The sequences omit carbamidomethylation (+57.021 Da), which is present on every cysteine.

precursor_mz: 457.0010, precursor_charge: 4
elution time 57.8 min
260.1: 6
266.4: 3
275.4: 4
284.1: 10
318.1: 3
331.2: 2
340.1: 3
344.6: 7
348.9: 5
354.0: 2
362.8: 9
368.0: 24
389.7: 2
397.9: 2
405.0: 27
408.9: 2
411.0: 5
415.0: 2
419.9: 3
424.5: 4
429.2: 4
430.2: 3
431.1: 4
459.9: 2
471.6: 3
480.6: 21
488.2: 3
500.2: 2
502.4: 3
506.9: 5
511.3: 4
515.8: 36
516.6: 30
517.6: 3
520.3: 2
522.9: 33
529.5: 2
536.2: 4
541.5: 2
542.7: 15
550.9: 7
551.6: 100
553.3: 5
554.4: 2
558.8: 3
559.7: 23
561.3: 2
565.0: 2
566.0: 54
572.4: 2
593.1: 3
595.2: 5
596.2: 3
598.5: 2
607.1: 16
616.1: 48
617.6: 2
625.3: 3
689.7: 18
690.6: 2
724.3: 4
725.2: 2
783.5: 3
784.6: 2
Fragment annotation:
362.8 b6 2+
368.0 y11 3+
405.0 y12-H2O 3+
480.6 y9 2+
515.8 y10 2+
522.9 y15 3+ or b15 3+
551.6 y11 2+
595.2 b5
607.1 y12-H2O 2+ or y12-NH3 2+
616.1 y12 2+
689.7 y13 2+ or b13 2+
724.3 b6
Peptide candidates:
  MKSTFEAAGRVAKGMLK (99%)
Precursor error: -0.1 ppm; Share of listed intensity explained: 55%; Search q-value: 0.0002; Observed mass: 1823.975 Da; Order not shown by the fragments: M1-F5, G9-K17

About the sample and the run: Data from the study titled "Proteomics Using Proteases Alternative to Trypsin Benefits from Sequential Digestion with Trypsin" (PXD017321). Biological source: Schizosaccharomyces pombe OY26. Sample conditions: strain: oy26; material: whole cell lysate; extract: in-gel digest with AspN. Digestion: Asp-N. Instrument used: LTQ Orbitrap Elite. Fragmentation used: CID. Fragment tolerance: 0.5 m/z.